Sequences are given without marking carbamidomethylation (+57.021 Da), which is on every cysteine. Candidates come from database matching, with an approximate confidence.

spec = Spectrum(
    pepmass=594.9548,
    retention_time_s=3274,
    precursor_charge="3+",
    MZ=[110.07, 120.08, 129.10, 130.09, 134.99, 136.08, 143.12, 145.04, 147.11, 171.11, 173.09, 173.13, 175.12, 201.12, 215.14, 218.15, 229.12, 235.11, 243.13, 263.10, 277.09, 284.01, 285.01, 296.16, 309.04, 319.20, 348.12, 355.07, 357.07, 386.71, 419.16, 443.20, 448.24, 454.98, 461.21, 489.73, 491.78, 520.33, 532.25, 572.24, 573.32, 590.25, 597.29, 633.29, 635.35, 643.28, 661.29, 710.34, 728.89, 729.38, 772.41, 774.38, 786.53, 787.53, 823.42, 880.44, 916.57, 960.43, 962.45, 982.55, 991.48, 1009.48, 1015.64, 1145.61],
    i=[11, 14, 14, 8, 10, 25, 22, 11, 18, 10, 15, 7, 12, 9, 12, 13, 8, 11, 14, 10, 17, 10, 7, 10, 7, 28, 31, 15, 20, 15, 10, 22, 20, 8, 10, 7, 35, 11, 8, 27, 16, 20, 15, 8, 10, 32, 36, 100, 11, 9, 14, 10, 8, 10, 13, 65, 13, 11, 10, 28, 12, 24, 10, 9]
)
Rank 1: ELAM[+15.9949]EALEGLDFETAK (prob. 99%)
Molecular formula: C77H123N17O29S
Theoretical neutral mass: 1781.8393 Da
Intensity explained: 64%
Protein match: Intraflagellar transport protein 122 homolog (IFT122, Q9HBG6)
Precursor neutral mass: 1781.843 Da
Order not fixed by the main ion series: E1-L2, A3-M4, D11-F12
Matched peaks: imm(F) (120.08) | y1-H2O (129.10) | y1-NH3 (130.09) | internal-GL-CO (143.12) | y1 (147.11) | internal-GL (171.11) | internal-TA (173.09) | y2-NH3 (201.12) | a2 (215.14) | y2 (218.15) | internal-LD (229.12) | internal-DF-CO (235.11) | b2 (243.13) | internal-DF (263.10) | internal-M[+15.9949]E (277.09) | b3-H2O (296.16) | y3 (319.20) | internal-AM[+15.9949]E (348.12) | internal-AM[+15.9949]EA (419.16) | b4-H2O (443.20) | y4 (448.24) | b4 (461.21) | b5-H2O (572.24) | b5 (590.25) | b6-CH4SO (597.29) | a6 (633.29) | b6-H2O (643.28) | b6 (661.29) | y6 (710.34) | b7 (774.38) | y7 (823.42) | y8 (880.44) | y9-H2O (991.48) | y9 (1009.48)

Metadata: Species sampled: Homo sapiens. The digesting enzyme was trypsin. Fragmentation mode: HCD.